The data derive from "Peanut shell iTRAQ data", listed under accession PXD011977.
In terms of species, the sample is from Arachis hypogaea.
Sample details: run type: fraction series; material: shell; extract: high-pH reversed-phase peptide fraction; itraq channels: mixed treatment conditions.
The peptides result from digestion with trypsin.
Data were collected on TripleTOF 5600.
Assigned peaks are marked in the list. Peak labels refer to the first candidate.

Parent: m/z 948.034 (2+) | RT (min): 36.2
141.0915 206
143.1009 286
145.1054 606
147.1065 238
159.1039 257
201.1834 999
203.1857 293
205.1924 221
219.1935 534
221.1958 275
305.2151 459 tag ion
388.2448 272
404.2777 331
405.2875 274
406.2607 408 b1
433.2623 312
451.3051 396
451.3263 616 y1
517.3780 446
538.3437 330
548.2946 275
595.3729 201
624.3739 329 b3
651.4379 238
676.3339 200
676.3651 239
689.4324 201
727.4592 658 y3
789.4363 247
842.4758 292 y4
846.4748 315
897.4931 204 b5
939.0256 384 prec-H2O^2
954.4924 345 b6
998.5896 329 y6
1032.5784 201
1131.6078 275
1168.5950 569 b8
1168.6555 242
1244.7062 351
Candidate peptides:
1. [iTRAQ8plex]-TFASWGVDYLK[iTRAQ8plex] | very high
Elemental formula: C76[13C]14H135N19[15N]2O23; Monoisotopic mass: 1894.0450 Da; Bonds covered: 7 of 10; Organism: Arachis hypogaea; Observed mass: 1894.053 Da; Order not fixed by the main ion series: F2-A3, S4-W5, Y9-L10